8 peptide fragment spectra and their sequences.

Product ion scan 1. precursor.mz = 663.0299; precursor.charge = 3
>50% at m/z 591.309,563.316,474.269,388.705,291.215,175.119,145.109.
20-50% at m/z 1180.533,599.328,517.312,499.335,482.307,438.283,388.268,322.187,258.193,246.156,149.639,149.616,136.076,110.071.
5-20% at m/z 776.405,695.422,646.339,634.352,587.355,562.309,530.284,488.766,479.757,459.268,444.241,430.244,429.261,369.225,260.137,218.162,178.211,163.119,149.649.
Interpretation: (itraq4)-DK(itraq4)EDLSTTNSGLFK(itraq4) (90%)
PTMs: an iTRAQ 4-plex tag on the N-terminus, an iTRAQ 4-plex tag on K2 and an iTRAQ 4-plex tag on K14; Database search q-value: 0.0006; Protein match: Calcium-binding and spermatid-specific protein 1 (Cabs1, Q8C633); Organism: Mus musculus; Observed mass: 1986.068 Da
Ion assignments: b4++ (388.705); y1 (291.215); intact tag (145.109); y2 (438.283); b3-H2O++ (322.187); b4 (776.405); b6++ (488.766); b1 (260.137); y5 (695.422); b6-H2O++ (479.757); b7-H2O++ (530.284)

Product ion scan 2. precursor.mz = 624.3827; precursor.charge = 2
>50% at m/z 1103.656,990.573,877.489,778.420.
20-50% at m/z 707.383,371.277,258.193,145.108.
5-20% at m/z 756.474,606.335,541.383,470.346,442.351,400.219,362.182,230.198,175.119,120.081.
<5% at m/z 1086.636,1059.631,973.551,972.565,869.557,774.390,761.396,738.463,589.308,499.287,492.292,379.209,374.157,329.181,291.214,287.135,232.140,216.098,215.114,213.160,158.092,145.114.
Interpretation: (itraq4)-ILVATNLFGR (99%)
PTMs: an iTRAQ 4-plex tag on the N-terminus; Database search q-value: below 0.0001; Observed mass: 1246.751 Da
Ion assignments: y9 (990.573); y7 (778.420); y8 (877.489); intact tag (145.108); b1 (258.193); b2 (371.277); y6 (707.383); b3 (470.346); y1 (175.119); a1 (230.198); y3-NH3 (362.182); b4 (541.383); imm F (120.081); a3 (442.351); y5 (606.335); b6 (756.474); internal ATNL (400.219); y2 (232.140); y3 (379.209); internal ATN (287.135); y4 (492.292); internal TNL (329.181); y1-NH3 (158.092); y5-NH3 (589.308); b6-H2O (738.463); y2-NH3 (215.114); internal TN (216.098); y9-NH3 (973.551); internal LV (213.160); y9-H2O (972.565); y7-NH3 (761.396); b7 (869.557)

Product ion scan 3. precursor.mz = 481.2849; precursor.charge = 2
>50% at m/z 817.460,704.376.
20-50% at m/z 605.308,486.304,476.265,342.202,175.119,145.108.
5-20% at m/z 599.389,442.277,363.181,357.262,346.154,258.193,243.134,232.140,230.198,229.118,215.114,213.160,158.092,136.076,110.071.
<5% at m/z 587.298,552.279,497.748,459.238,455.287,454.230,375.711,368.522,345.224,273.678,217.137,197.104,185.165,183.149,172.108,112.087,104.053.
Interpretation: (itraq4)-IVELMGR (99%)
PTMs: an iTRAQ 4-plex tag on the N-terminus; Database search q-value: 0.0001; Protein match: Glycerol-3-phosphate dehydrogenase, mitochondrial (Gpd2, Q64521); Organism: Mus musculus; Observed mass: 960.555 Da
Ion assignments: y6 (704.376); y4 (476.265); intact tag (145.108); internal VEL (342.202); y5 (605.308); b3 (486.304); y1 (175.119); b1 (258.193); y3-NH3 (346.154); y2-NH3 (215.114); y1-NH3 (158.092); b4 (599.389); internal VE (229.118); a1 (230.198); y3 (363.181); y2 (232.140); b2 (357.262); internal EL (243.134); y4-NH3 (459.238); y5-H2O (587.298); imm M (104.053); imm R-NH3 (112.087)

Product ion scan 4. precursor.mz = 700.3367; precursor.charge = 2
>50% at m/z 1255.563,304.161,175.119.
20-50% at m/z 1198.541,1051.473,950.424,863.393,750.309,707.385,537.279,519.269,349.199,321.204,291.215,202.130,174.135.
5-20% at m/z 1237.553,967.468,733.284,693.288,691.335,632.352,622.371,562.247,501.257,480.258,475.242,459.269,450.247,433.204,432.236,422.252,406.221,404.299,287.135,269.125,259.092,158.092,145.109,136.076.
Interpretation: (itraq4)-GFTSLGMEEER (99%)
PTMs: an iTRAQ 4-plex tag on the N-terminus; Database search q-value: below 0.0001; Protein match: Conserved oligomeric Golgi complex subunit 3 (Cog3, Q8CI04); Organism: Mus musculus; Observed mass: 1398.659 Da
Ion assignments: y1 (175.119); y2 (304.161); y8 (950.424); y6 (750.309); y9 (1051.473); b1 (202.130); b4 (537.279); b6 (707.385); y10 (1198.541); a2 (321.204); b4-H2O (519.269); b2 (349.199); a1 (174.135); y7 (863.393); b3-H2O (432.236); y3 (433.204); intact tag (145.109); b3 (450.247); y1-NH3 (158.092); b5-H2O (632.352); a3 (422.252); y2-NH3 (287.135); b8 (967.468); prec-H2O++ (691.335); y5 (693.288); internal EE (259.092); y4 (562.247); y6-NH3 (733.284)

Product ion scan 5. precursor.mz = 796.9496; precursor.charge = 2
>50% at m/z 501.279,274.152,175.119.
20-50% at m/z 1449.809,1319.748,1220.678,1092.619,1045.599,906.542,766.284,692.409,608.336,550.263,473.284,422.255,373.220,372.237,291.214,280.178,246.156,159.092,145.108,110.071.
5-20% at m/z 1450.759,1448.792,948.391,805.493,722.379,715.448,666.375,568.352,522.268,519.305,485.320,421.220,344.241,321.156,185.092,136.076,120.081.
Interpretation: (itraq4)-EVQWTLGAILYR (99%)
PTMs: an iTRAQ 4-plex tag on the N-terminus; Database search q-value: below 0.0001; Observed mass: 1591.885 Da
Ion assignments: b1 (274.152); y1 (175.119); b3 (501.279); a1 (246.156); intact tag (145.108); y9 (1092.619); y8 (906.542); b2 (373.220); y10 (1220.678); y6 (692.409); imm W (159.092); y11 (1319.748); a3 (473.284); imm Y (136.076); y7 (805.493); y2-NH3 (321.156)

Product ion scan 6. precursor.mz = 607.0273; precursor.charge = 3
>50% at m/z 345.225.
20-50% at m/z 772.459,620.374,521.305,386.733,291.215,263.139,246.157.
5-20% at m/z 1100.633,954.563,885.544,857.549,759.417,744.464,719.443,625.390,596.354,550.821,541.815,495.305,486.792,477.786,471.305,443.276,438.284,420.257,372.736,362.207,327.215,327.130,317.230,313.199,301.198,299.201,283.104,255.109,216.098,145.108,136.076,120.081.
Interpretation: (itraq4)-RQPVFISQVVTEK(itraq4) (99%)
PTMs: an iTRAQ 4-plex tag on the N-terminus and an iTRAQ 4-plex tag on K13; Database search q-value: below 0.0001; Protein match: Protein transport protein Sec31A (Sec31a, Q3UPL0); Organism: Mus musculus; Observed mass: 1818.060 Da
Ion assignments: y3 (521.305); y1 (291.215); y4 (620.374); b5 (772.459); b5++ (386.733); b4++ (313.199); y2 (420.257); b7-H2O++ (477.786); y5 (719.443); b8++ (550.821); b8-H2O++ (541.815); b8 (1100.633); b6++ (443.276); b4 (625.390); intact tag (145.108); b7-H2O (954.563); a5 (744.464); imm F (120.081); b7++ (486.792); internal SQ (216.098); a6 (857.549); b6 (885.544)

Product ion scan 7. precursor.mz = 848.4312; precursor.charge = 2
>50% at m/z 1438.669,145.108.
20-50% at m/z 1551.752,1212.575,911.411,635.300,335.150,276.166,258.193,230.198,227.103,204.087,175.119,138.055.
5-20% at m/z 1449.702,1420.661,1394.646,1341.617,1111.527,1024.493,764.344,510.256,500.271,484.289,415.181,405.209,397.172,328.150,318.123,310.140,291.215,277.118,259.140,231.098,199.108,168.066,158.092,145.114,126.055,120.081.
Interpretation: (itraq4)-LPETSLFETEETR (99%)
PTMs: an iTRAQ 4-plex tag on the N-terminus; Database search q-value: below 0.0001; Protein match: Lysine--tRNA ligase (Kars1, Q99MN1); Organism: Mus musculus; Observed mass: 1694.848 Da
Ion assignments: intact tag (145.108); y12 (1438.669); y2 (276.166); y1 (175.119); a1 (230.198); b1 (258.193); y10 (1212.575); internal PE (227.103); y5 (635.300); y7 (911.411); y9 (1111.527); y3 (405.209); internal PE-CO (199.108); internal PET (328.150); y8 (1024.493); y1-NH3 (158.092); imm F (120.081); y6 (764.344); y2-NH3 (259.140); y12-H2O (1420.661); internal PETS (415.181); y11 (1341.617); internal ET (231.098); b3 (484.289); internal FE (277.118); internal PET-H2O (310.140)

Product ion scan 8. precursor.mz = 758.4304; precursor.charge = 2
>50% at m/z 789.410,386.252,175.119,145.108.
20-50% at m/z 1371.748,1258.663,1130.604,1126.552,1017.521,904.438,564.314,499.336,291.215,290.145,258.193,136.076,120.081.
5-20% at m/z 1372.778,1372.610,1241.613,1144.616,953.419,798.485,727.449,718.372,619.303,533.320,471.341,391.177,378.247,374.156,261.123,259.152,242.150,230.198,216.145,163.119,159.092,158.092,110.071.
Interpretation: (itraq4)-LQILDAVSLEDR (99%)
PTMs: an iTRAQ 4-plex tag on the N-terminus; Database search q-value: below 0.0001; Protein match: Lon protease homolog 2, peroxisomal (Lonp2, Q9DBN5); Organism: Mus musculus; Observed mass: 1514.846 Da
Ion assignments: y1 (175.119); y7 (789.410); b2 (386.252); intact tag (145.108); y9 (1017.521); y2 (290.145); y8 (904.438); b3 (499.336); b1 (258.193); y10 (1130.604); y11 (1258.663); b5 (727.449); y1-NH3 (158.092); a1 (230.198); a3 (471.341); y5 (619.303); b6 (798.485); y6 (718.372); internal QI (242.150)

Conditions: Sample source (organism): Mus musculus. Sample conditions: material: sperm; itraq mix: Cmtm4 knockout and wild type. Cleavage enzyme: trypsin. The spectra were recorded on Q Exactive.